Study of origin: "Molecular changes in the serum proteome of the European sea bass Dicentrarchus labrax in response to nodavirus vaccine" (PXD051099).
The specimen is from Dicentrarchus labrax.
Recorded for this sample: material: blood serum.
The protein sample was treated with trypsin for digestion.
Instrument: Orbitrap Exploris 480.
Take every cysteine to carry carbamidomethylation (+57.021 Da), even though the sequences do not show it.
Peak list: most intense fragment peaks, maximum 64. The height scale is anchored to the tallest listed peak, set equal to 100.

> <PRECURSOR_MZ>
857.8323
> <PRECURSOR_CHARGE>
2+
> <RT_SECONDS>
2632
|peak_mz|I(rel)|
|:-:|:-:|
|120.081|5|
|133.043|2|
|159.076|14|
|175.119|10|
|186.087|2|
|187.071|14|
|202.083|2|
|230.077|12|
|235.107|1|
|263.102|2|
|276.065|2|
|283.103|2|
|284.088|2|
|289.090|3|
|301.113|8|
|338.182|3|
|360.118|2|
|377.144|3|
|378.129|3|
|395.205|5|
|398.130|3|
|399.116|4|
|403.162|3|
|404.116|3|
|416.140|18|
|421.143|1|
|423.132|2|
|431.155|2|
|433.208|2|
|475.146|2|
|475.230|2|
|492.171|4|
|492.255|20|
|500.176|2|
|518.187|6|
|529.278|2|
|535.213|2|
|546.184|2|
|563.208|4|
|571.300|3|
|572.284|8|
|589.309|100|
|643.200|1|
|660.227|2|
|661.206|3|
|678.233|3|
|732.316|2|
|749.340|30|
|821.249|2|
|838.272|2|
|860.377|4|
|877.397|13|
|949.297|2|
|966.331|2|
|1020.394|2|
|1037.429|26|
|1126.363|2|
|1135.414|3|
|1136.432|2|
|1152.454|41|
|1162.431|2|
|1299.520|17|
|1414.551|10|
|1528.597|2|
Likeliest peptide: DANDFDCQCPPGYR - 99%
Mods: only the fixed ones
Molecular formula: C70H99N21O26S2
Calculated monoisotopic mass: 1713.6512 Da
Cleavages seen: 12 of 13
Measured neutral mass: 1713.650 Da
Order taken from the database: D1-A2
Assignments: 589.309 (y5), 1152.454 (y9), 749.340 (y6), 1037.429 (y8), 492.255 (y4), 416.140 (b4), 1299.520 (y10), 187.071 (b2), 159.076 (a2), 877.397 (y7), 230.077 (internal-ND), 175.119 (y1), 1414.551 (y11), 572.284 (y5-NH3), 301.113 (b3), 120.081 (F immonium), 395.205 (y3), 492.171 (internal-NDFD), 860.377 (y7-NH3), 399.116 (b4-NH3), 563.208 (b5), 678.233 (b6), 338.182 (y2), 398.130 (b4-H2O), 378.129 (internal-DFD), 377.144 (internal-NDF), 661.206 (b6-NH3), 660.227 (b6-H2O), 838.272 (b7), 546.184 (b5-NH3), 202.083 (internal-ND-CO), 1020.394 (y8-NH3), 535.213 (a5), 186.087 (internal-AN), 1126.363 (b9), 263.102 (internal-DF), 283.103 (b3-H2O), 966.331 (b8), 821.249 (b7-NH3), 423.132 (internal-FDC), 949.297 (b8-NH3), 284.088 (b3-NH3), 1528.597 (y12), 276.065 (internal-DC), 133.043 (C(cam) immonium), 475.230 (y4-NH3), 732.316 (y6-NH3), 235.107 (internal-DF-CO)